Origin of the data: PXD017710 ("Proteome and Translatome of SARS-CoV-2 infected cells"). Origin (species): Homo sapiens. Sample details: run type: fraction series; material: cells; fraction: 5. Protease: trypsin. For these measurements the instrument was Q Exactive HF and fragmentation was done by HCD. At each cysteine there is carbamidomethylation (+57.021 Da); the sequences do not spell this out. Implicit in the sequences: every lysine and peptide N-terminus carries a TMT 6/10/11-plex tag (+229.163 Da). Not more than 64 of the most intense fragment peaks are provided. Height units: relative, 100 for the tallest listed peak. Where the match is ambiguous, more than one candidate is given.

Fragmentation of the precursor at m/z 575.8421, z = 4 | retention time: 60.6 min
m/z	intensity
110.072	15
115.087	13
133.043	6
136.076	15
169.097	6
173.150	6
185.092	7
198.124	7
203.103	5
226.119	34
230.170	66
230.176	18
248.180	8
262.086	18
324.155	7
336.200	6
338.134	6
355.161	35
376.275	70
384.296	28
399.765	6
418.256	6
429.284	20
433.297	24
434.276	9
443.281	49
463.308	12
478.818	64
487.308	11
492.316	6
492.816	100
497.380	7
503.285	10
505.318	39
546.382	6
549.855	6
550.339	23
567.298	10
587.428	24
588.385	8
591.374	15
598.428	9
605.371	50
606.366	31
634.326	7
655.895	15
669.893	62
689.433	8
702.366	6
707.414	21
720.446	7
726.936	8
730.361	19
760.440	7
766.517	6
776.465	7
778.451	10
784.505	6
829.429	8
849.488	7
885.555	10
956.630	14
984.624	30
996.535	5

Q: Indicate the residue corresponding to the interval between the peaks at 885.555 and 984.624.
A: Peak-to-peak difference 99.069; matches valine (V), residue mass 99.068.

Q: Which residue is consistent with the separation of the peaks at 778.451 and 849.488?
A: Spacing 71.037 -> alanine (A), residue mass 71.037.

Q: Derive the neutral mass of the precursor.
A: The value is 2299.339 Da, the product of (m/z − 1.00728) and 4.

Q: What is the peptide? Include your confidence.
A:
- KPNSVPQELAATTEK | 0.99

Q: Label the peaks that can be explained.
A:
185.092  TT-H2O internal
198.124  PQ-CO internal
203.103  TT internal
226.119  PQ internal
230.170  cleaved tag
355.161  PQE internal
376.275  y1+
399.765  b3++
434.276  b4-H2O++
443.281  b4++
487.308  y2-H2O+
492.816  b5++
505.318  y2+
587.428  b1+
605.371  b7++
606.366  y3+
669.893  b8++
707.414  y4+
760.440  y5-H2O+
778.451  y5+
849.488  y6+
885.555  b4+
956.630  a5+
984.624  b5+

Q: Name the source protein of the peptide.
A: LIM and calponin homology domains-containing protein 1 (LIMCH1, Q9UPQ0), residues 618 to 632.